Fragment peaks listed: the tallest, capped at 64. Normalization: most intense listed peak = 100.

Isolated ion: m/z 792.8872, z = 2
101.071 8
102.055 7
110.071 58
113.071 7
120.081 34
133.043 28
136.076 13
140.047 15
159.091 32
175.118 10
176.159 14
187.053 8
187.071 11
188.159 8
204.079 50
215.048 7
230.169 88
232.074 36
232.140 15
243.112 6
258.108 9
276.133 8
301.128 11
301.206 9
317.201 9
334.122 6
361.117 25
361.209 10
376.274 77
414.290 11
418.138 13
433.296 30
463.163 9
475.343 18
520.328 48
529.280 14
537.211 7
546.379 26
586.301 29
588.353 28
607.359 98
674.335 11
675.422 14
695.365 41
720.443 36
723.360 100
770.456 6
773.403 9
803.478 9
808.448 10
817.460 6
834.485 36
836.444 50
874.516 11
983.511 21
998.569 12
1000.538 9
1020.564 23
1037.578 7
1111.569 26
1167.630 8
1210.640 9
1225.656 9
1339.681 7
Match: C[Carbamidomethyl]AEGFWNLSSGK[TMT6plex]
Reliability: confident, 99%
Elemental formula: C67[13C]4H106N17[15N]O21S; Monoisotopic mass: 1583.7605 Da; Intensity explained: 50%; Taxon: Nematostella vectensis; Neutral mass: 1583.760 Da; Order taken from the database: C1-A2
Assignments:
101.071 8 ?
102.055 7 E immonium
110.071 58 ?
113.071 7 ?
120.081 34 F immonium
133.043 28 a1
136.076 13 ?
140.047 15 ?
159.091 32 W immonium
175.118 10 ?
176.159 14 ?
187.053 8 ?
187.071 11 int. EG
188.159 8 ?
204.079 50 a2
215.048 7 ?
230.169 88 cleaved tag
232.074 36 b2
232.140 15 ?
243.112 6 ?
258.108 9 int. AEG
276.133 8 ?
301.128 11 int. WN
301.206 9 ?
317.201 9 ?
334.122 6 ?
361.117 25 b3
361.209 10 ?
376.274 77 y1
414.290 11 ?
418.138 13 b4
433.296 30 y2
463.163 9 ?
475.343 18 ?
520.328 48 y3
529.280 14 ?
537.211 7 ?
546.379 26 ?
586.301 29 ?
588.353 28 ?
607.359 98 y4
674.335 11 ?
675.422 14 ?
695.365 41 ?
720.443 36 y5
723.360 100 ?
770.456 6 ?
773.403 9 ?
803.478 9 ?
808.448 10 ?
817.460 6 y6-NH3
834.485 36 y6
836.444 50 ?
874.516 11 ?
983.511 21 ?
998.569 12 ?
1000.538 9 ?
1020.564 23 y7
1037.578 7 ?
1111.569 26 ?
1167.630 8 y8
1210.640 9 ?
1225.656 9 ?
1339.681 7 ?

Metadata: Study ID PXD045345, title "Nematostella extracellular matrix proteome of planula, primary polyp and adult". The origin of the sample is Nematostella vectensis. Sample details: material: decellularized mesoglea (extracellular matrix). The digestion used trypsin. Source instrument: Q Exactive.